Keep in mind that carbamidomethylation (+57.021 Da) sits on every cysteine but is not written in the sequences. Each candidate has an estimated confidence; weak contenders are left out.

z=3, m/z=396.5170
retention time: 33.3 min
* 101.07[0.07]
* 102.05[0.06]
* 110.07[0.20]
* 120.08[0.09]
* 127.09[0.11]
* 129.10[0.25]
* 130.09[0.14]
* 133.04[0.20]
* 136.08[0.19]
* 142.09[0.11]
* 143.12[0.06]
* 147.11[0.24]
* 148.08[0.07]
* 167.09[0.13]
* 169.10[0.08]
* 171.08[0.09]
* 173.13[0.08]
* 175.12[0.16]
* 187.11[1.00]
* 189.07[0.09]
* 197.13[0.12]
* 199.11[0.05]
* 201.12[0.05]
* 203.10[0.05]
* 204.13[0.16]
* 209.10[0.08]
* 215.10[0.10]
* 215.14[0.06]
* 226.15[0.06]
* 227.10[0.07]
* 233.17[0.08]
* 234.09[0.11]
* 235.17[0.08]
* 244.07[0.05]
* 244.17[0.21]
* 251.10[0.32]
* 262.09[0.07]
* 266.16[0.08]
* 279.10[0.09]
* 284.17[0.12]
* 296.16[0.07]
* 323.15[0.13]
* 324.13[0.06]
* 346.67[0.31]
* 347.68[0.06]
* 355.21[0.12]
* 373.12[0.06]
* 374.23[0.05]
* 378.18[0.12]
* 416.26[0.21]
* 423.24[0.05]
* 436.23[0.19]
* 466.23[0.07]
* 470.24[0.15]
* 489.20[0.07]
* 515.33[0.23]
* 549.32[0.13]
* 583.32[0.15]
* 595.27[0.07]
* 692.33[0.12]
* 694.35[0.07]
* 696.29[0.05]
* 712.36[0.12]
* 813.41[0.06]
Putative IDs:
1) DVCTELDAHK | high
PTMs: only the fixed ones
Chemical formula: C48H78N14O19S
Monoisotopic mass: 1186.5288 Da
Error: +0.3 ppm
Backbone bonds with an ion: 8 of 9
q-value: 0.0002
Organism: Homo sapiens
Measured neutral mass: 1186.529 Da
Fragment ions:
- a2, 187.11
- y1-H2O, 129.10
- y1, 147.11
- Imm-H, 110.07
- Imm-C(cam), 133.04
- y4, 470.24
- y5, 583.32
- y1-NH3, 130.09
- y2, 284.17
- y3, 355.21
- y6, 712.36
- b2, 215.10
- y2-H2O, 266.16
- y6-H2O, 694.35
- y7, 813.41
- y6-H2O^2, 347.68
- Imm-E, 102.05
- DAH internal, 324.13

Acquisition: Species in the dataset: Homo sapiens and Mus musculus. The sample: material: pancreatic islets. Cleavage enzyme: trypsin. Mass spectrometer Q Exactive, fragmentation HCD.